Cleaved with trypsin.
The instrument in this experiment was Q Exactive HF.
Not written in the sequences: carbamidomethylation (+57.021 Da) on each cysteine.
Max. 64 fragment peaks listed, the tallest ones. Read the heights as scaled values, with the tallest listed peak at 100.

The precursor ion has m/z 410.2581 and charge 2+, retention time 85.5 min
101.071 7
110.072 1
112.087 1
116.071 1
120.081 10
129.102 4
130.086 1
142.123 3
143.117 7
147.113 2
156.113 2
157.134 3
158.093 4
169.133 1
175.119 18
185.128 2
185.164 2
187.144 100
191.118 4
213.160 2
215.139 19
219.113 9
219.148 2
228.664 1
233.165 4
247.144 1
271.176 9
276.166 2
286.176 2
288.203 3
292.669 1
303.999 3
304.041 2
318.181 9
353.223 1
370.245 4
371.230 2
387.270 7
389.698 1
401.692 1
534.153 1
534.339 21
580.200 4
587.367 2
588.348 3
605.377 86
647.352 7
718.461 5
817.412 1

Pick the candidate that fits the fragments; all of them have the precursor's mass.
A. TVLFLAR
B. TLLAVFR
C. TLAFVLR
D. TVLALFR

Which one? C, TLAFVLR. In terms of matched b and y ions, the counts are 2 for A, 4 for B, 8 for C and 2 for D.

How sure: almost certain
Peak annotations:
112.087 → Imm-R-17
120.081 → Imm-F
157.134 → internal LA-28
158.093 → y(1)-17
175.119 → y(1)
185.128 → internal LA
185.164 → internal VL-28
187.144 → a(2)
191.118 → internal AF-28
213.160 → internal VL
215.139 → b(2)
219.113 → internal AF
219.148 → internal FV-28
247.144 → internal FV
271.176 → y(2)-17
286.176 → b(3)
288.203 → y(2)
318.181 → internal AFV
370.245 → y(3)-17
387.270 → y(3)
534.339 → y(4)
588.348 → y(5)-17
605.377 → y(5)
718.461 → y(6)